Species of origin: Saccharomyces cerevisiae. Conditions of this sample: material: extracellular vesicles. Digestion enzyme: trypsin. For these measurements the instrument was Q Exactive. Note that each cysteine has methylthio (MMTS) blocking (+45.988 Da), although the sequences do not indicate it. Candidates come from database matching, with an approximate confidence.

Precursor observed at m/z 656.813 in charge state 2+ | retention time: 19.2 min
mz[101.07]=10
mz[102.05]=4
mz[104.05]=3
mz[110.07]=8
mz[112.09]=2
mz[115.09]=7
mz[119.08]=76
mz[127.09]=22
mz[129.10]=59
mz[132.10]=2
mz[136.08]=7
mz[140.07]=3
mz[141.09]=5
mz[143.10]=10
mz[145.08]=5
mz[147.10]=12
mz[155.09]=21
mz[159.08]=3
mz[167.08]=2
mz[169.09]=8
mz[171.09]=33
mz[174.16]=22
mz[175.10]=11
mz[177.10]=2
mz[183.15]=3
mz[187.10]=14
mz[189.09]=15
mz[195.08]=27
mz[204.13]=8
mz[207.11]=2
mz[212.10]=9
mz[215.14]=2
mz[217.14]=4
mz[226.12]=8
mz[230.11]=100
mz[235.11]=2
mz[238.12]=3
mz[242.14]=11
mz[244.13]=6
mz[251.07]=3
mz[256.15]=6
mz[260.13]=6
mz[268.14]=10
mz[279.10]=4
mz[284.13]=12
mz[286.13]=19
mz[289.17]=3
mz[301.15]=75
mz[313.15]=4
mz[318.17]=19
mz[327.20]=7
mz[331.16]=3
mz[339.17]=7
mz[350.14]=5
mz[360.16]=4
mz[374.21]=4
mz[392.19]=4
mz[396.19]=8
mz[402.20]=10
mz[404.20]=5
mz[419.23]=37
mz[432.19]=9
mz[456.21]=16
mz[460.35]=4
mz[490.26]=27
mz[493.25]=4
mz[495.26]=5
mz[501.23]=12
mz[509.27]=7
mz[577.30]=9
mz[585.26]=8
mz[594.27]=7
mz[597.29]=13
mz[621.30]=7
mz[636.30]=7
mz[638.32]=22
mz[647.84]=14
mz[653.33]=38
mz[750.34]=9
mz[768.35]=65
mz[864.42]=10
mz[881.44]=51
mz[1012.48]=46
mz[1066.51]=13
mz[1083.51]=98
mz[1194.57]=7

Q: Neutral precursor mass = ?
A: It is 1311.611 Da, since (m/z − 1.00728) × 2 gives that value.

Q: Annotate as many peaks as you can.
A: 101.07 [immonium Q]; 136.08 [immonium Y]; 204.13 [y(2)+]; 212.10 [b(2)-H2O+]; 230.11 [b(2)+]; 301.15 [b(3)+]; 318.17 [y(3)+]; 360.16 [MID internal]; 402.20 [y(4)-NH3+]; 404.20 [a(4)+]; 419.23 [y(4)+]; 432.19 [b(4)+]; 490.26 [y(5)+]; 597.29 [y(11)-H2O++]; 636.30 [y(6)-NH3+]; 653.33 [y(6)+]; 750.34 [y(7)-H2O+]; 768.35 [y(7)+]; 881.44 [y(8)+]; 1012.48 [y(9)+]; 1083.51 [y(10)+]

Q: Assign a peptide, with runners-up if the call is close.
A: TQAMIDYATNGK, confident

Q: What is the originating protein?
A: NADP-specific glutamate dehydrogenase 1 (GDH1, P07262), residues 201 to 212 (shared; other genes: 1).

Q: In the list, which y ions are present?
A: y2, y3, y4, y5, y6, y7, y8, y9 and y10.